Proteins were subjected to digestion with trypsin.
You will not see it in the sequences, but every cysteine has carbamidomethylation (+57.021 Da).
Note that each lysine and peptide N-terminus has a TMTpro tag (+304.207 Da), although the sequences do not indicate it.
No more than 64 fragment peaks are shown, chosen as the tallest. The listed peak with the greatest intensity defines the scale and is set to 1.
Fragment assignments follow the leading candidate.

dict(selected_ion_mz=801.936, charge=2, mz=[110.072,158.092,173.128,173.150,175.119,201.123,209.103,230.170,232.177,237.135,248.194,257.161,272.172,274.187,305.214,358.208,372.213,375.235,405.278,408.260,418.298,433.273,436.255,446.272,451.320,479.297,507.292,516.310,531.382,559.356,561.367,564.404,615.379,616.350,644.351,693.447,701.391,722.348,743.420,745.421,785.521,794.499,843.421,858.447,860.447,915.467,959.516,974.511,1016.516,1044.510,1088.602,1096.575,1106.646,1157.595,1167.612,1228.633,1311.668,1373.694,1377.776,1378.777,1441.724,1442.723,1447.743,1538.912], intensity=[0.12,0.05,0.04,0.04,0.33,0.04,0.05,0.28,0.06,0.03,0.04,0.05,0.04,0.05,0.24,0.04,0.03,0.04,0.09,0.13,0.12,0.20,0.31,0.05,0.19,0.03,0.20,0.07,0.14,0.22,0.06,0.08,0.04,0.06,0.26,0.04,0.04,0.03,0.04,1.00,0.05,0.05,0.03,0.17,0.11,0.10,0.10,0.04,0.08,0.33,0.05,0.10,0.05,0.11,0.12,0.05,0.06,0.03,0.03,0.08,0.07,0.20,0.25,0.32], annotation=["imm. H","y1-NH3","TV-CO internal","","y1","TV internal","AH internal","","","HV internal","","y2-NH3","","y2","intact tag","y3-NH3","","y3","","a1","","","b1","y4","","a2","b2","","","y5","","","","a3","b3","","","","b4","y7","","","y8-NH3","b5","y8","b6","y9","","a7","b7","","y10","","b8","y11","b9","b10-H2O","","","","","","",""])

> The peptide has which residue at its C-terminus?
Arginine [R].

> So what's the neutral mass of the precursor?
Take the m/z, subtract 1.00728, multiply what remains by 2, and you get 1601.857 Da.

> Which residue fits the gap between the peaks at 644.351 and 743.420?
The two peaks differ by 99.069; this matches valine (V), residue mass 99.068.

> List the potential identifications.
MAHVDGELATVR
Confidence: confident, 99%
Next best: none

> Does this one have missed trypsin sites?
No missed cleavages.